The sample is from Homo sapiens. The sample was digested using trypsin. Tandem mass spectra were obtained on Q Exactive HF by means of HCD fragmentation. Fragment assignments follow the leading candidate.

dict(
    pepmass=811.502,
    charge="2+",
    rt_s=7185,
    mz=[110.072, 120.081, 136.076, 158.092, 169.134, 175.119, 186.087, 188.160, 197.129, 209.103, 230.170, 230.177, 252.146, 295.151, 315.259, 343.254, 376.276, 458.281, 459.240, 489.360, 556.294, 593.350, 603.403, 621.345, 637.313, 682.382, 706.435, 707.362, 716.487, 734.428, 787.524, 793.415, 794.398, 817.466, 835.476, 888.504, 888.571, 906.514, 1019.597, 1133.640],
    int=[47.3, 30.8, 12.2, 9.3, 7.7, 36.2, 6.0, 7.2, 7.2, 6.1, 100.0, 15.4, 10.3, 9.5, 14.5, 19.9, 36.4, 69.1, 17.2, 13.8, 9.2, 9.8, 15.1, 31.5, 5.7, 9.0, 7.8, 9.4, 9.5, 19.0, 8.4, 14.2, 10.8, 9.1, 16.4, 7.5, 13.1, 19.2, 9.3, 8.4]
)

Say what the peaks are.
136.076 = Imm-Y, 230.170 = tag ion, 315.259 = a1, 343.254 = b1, 376.276 = y1, 458.281 = b2, 489.360 = y2, 593.350 = a3, 603.403 = y3, 621.345 = b3, 706.435 = a4, 716.487 = y4, 734.428 = b4, 787.524 = y5, 817.466 = b5-H2O, 835.476 = b5, 888.504 = b6-H2O, 888.571 = y6, 906.514 = b6, 1019.597 = b7, 1133.640 = b8

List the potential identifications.
(tmt)-LDYITALNIK(tmt) (high)

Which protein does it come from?
Amino acid transporter heavy chain SLC3A1 (SLC3A1, Q07837), residues 149 to 158.